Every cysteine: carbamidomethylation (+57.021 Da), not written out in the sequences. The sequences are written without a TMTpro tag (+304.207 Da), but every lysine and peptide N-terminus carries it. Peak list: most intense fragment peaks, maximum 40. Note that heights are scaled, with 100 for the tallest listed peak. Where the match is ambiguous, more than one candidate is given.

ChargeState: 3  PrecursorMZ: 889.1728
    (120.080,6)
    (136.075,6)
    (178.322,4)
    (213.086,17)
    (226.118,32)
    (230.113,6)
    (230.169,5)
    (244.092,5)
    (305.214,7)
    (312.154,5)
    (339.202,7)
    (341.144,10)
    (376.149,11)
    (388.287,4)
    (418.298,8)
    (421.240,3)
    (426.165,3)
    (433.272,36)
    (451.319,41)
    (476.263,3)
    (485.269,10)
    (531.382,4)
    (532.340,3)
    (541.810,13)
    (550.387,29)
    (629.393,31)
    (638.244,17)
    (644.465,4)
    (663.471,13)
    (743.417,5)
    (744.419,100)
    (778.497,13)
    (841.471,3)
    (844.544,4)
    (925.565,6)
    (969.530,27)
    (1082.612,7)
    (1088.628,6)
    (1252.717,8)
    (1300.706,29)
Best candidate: QPVDPQLLGIPDYFDIVK
Confidence: secure, 99%
PTMs: only the fixed ones
Molecular formula: C113[13C]14H199N23[15N]4O34
Calculated monoisotopic mass: 2664.5024 Da
Explained intensity: 85%
Bond coverage: 14 of 17
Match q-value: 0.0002
Measured neutral mass: 2664.497 Da
Peak identities:
120.080  immonium F
136.075  immonium Y
213.086  internal DP
226.118  internal PQ
305.214  whole tag
312.154  internal PVD
339.202  internal PQL
341.144  internal DPQ
376.149  internal PDY
426.165  internal DYF
433.272  b1
451.319  y1
550.387  y2
629.393  b3
638.244  internal PDYFD
663.471  y3
744.419  b4
778.497  y4
841.471  b5
925.565  y5
969.530  b6
1082.612  b7
1088.628  y6
1252.717  b9
1300.706  y8

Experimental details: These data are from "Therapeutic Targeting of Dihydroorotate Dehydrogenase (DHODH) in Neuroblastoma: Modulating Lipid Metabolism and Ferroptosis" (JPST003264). Derived from Homo sapiens. Conditions of this sample: strain: SK-N-BE(2)C; material: cells; medium: DMEM with 10% fetal bovine serum; mixed conditions: Regorafenib vs DMSO vehicle, DHODH shRNA knockdown vs LacZ control; fraction: fraction 7. Digest: trypsin. Instrument: Orbitrap Fusion Lumos; fragmentation: HCD.